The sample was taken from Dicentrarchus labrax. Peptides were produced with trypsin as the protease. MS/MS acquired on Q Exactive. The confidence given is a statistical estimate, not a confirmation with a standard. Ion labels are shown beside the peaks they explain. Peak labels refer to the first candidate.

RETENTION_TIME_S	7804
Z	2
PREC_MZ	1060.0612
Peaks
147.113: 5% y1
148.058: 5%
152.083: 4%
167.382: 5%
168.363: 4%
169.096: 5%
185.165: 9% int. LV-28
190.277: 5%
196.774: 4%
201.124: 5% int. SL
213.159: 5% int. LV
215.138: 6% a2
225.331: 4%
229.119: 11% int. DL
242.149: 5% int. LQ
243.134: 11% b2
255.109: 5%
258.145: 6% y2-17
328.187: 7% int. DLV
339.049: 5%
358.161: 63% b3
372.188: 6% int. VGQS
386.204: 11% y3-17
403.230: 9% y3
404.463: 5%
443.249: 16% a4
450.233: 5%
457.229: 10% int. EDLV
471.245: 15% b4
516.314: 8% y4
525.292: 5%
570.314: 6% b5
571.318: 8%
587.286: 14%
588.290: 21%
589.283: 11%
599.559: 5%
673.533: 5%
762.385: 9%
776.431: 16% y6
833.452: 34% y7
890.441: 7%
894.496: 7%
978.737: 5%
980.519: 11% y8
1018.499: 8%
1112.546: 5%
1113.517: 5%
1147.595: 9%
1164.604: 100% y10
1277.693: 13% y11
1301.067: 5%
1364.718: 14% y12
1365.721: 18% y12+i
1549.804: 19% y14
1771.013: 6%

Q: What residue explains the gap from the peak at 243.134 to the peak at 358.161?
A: The match is aspartate (D): gap 115.027, residue mass 115.027.

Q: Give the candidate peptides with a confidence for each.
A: LEDLVGQSLPSFGPYLQQK
Estimated confidence: 99%

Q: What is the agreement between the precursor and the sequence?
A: The computed m/z is 1060.0571; the error is therefore +3.8 ppm.

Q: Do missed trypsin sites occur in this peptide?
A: There are none.

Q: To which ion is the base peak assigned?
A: It is y10 at m/z 1164.604: the last 10 residues (PSFGPYLQQK), charge 1+.